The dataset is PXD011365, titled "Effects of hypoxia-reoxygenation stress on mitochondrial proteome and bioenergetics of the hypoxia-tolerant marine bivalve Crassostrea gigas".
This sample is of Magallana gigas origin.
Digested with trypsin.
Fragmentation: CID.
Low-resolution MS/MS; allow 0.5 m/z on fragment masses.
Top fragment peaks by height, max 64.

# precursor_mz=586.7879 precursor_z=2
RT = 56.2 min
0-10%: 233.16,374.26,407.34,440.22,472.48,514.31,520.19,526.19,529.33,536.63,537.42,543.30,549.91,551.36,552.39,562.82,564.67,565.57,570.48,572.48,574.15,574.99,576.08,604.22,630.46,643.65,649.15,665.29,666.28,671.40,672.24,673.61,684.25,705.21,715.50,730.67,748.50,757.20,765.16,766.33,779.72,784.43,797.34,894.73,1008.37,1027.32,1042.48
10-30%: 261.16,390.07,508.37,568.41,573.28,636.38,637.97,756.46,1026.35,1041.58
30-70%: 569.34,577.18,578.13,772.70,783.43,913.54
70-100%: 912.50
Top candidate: MEEFQTFIK (99%)
Mods: none; Chemical formula: C54H81N11O16S; Precursor error: +2.5 ppm; Bond coverage: 7 of 8
Annotated peaks:
407.34 → y3
508.37 → y4
636.38 → y5
783.43 → y6
912.50 → y7
1041.58 → y8
261.16 → b2
390.07 → b3
665.29 → b5
766.33 → b6
1026.35 → b8
1008.37 → b8-18
233.16 → a2
578.13 → precursor-18^2+
784.43 → y6 isotope
913.54 → y7 isotope
1027.32 → b8 isotope
1042.48 → y8 isotope